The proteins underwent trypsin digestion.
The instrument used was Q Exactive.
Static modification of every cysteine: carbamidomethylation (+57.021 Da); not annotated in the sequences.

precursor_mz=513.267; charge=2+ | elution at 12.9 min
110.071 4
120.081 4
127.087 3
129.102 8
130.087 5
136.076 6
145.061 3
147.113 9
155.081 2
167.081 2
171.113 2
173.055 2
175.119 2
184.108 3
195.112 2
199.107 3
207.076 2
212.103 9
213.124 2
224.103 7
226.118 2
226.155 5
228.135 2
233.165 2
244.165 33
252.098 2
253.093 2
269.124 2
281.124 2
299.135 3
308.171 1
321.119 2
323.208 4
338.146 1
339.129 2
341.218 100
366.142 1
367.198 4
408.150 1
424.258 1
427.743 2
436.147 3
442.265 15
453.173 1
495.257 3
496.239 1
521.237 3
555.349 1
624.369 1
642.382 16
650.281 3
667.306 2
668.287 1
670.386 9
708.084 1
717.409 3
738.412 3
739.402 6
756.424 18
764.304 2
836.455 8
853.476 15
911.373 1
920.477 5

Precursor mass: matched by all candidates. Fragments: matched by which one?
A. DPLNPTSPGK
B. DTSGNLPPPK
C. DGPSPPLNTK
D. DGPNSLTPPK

Answer D: DGPNSLTPPK. Matched b and y ion counts: 1 for A, 3 for B, 4 for C and 9 for D.

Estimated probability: 0.99
Peak assignments: 147.113: y1; 244.165: y2; 341.218: y3; 442.265: y4; 555.349: y5; 642.382: y6; 756.424: y7; 853.476: y8; 173.055: b2; 129.102: y1-H2O; 130.087: y1-NH3; 226.155: y2-H2O; 323.208: y3-H2O; 424.258: y4-H2O; 624.369: y6-H2O; 738.412: y7-H2O; 739.402: y7-NH3; 836.455: y8-NH3; 252.098: b3-H2O; 366.142: b4-H2O; 453.173: b5-H2O; 667.306: b7-H2O; 668.287: b7-NH3; 145.061: a2; 127.087: internal GP-CO; 155.081: internal GP; 171.113: internal TP-CO; 184.108: internal PN-CO; 195.112: internal PP; 199.107: internal TP; 212.103: internal PN; 269.124: internal GPN; 281.124: internal PNS-H2O; 299.135: internal PNS